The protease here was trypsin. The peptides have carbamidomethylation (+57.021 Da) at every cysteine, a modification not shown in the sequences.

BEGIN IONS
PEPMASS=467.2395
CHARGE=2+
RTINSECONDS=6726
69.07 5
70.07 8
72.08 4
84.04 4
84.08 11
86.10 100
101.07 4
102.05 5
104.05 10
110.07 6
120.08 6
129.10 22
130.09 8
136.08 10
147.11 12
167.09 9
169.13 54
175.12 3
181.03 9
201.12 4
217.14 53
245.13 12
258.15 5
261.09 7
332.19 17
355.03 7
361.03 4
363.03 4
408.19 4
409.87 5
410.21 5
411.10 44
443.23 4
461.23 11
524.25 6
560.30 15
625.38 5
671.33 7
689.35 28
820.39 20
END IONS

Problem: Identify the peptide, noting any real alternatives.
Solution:
* IMEVEGQK, probability 99%

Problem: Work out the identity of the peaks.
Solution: 72.08 is imm. V, 84.04 is imm. E-H2O, 84.08 is imm. K-NH3, 86.10 is imm. L/I, 101.07 is imm. Q, 102.05 is imm. E, 104.05 is imm. M, 129.10 is y1-H2O, 130.09 is y1-NH3, 147.11 is y1, 217.14 is a2, 245.13 is b2, 258.15 is y2-NH3, 261.09 is int(ME), 332.19 is y3, 443.23 is y4-H2O, 461.23 is y4, 560.30 is y5, 671.33 is y6-H2O, 689.35 is y6, 820.39 is y7

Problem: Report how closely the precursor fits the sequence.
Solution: The m/z calculates to 467.2391, so the error is +0.8 ppm.

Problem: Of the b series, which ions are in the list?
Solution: b2.

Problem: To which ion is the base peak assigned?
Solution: The ion at m/z 86.10 is imm. L/I, corresponding to the immonium ion of leucine or isoleucine.